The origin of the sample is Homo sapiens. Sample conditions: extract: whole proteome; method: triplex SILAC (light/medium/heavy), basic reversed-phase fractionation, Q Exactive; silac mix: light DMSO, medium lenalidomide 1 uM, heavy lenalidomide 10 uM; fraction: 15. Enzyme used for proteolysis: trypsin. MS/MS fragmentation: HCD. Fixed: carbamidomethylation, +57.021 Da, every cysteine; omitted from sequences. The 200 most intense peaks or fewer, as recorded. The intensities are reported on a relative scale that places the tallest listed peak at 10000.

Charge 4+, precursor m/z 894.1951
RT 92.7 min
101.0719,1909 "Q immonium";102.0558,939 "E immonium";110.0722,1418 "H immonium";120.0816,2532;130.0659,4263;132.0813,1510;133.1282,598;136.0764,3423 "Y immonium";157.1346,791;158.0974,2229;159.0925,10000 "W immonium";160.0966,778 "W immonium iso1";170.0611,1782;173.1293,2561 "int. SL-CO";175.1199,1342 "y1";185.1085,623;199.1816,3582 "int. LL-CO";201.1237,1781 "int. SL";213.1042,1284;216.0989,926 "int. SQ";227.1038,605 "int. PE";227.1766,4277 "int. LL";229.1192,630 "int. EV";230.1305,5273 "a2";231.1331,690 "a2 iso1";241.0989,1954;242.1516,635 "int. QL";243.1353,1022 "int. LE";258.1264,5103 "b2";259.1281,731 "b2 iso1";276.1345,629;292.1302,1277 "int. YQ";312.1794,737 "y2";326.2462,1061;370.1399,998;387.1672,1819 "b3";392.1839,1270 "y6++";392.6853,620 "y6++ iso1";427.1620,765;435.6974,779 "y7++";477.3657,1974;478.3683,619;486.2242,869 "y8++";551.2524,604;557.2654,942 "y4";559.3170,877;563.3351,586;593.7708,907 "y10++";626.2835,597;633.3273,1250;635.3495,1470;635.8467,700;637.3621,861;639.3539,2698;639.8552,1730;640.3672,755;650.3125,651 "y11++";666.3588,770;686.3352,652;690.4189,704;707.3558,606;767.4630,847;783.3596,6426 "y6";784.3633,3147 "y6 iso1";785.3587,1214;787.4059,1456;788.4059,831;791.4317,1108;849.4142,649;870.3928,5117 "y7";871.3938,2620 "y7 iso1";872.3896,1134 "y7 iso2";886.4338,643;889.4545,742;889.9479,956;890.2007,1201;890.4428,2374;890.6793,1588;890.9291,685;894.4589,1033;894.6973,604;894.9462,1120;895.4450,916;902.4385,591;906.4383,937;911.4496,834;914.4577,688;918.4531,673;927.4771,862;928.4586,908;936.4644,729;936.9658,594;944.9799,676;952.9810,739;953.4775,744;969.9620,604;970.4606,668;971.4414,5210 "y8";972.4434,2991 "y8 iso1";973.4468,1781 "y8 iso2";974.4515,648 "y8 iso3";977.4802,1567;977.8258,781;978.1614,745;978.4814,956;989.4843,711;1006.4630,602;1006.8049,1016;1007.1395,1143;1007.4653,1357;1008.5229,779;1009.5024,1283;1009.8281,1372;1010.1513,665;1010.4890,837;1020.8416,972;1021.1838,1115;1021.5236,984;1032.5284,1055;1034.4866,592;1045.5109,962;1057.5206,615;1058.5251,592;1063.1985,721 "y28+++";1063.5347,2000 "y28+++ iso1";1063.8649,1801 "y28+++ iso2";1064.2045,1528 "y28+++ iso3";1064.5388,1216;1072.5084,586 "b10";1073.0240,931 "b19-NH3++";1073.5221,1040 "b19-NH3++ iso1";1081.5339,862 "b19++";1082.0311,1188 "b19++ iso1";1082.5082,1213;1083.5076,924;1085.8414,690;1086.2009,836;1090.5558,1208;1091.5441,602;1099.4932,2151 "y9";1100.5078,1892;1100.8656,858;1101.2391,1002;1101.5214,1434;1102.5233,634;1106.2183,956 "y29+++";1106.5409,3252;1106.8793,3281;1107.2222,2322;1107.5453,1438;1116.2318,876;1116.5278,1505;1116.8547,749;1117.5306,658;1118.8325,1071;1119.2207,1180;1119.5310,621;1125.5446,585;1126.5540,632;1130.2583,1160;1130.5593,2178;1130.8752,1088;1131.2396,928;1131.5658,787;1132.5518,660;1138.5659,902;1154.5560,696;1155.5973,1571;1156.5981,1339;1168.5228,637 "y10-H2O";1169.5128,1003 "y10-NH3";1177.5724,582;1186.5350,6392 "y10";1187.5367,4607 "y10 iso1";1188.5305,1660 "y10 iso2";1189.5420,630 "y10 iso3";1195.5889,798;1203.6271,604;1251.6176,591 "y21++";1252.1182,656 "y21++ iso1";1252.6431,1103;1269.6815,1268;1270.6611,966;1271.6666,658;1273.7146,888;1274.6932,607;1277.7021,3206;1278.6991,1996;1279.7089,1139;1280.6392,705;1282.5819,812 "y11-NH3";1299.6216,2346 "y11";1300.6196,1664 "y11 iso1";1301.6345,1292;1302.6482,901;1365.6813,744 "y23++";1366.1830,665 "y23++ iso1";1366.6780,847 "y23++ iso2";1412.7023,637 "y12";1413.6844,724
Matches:
* WAEGAESLEVLAERESLYQLLSQTSPENMHR [0.90]
Modifications: none
Monoisotopic mass: 3572.7206 Da
Precursor mass error: +8.6 ppm
Neutral mass: 3572.751 Da
Residues whose order the peaks leave open: W1-A2, G4-L8, E9-V10, L11-Q19, P26-E27, N28-M29